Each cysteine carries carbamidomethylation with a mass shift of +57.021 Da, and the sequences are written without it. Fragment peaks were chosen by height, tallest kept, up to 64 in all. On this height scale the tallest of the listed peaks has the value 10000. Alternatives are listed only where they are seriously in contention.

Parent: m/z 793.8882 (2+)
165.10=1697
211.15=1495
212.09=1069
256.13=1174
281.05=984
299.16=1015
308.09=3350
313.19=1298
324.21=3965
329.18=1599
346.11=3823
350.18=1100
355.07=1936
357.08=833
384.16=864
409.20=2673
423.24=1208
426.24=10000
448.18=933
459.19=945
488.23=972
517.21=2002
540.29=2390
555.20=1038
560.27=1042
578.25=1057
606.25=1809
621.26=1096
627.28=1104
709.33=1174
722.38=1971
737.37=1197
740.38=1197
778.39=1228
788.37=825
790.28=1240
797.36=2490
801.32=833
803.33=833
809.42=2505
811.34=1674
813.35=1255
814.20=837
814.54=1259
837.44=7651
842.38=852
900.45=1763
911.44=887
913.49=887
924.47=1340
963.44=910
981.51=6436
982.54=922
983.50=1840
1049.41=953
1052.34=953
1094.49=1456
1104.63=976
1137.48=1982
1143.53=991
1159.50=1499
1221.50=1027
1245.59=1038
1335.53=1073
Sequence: FCGQLGSPLSNPPGR
Conf.: very high
Mods: only the fixed ones
Calculated mass: 1585.7671 Da
Mass error: -3.3 ppm
Share of listed intensity explained: 40%
Order taken from the database: F1-C2, G3-Q4, P13-R15
Peak annotations: 329.18 -> y3 | 426.24 -> y4 | 540.29 -> y5 | 627.28 -> y6 | 740.38 -> y7 | 837.44 -> y8 | 924.47 -> y9 | 981.51 -> y10 | 1094.49 -> y11 | 308.09 -> b2 | 606.25 -> b5 | 409.20 -> y4-NH3 | 1143.53 -> b11-H2O | 578.25 -> a5 | 982.54 -> y10 M+1

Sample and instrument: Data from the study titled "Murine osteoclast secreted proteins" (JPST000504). Sample details: run type: fraction series; organism: Mus musculus; strain: ICR; material: osteoclast conditioned medium; treatment: RANKL and M-CSF (osteoclast differentiation); dose: 100 ng/mL RANKL, 100 ng/mL M-CSF; medium: alpha-MEM with 10% fetal bovine serum; extract: heparin 600 mM NaCl eluate, hydrophobic interaction fraction 21; method: in-gel trypsin digest, nano-ESI-TOF MS (QSTAR). Proteins were digested with trypsin. Fragments were measured at unit resolution, so match them within 0.5 m/z.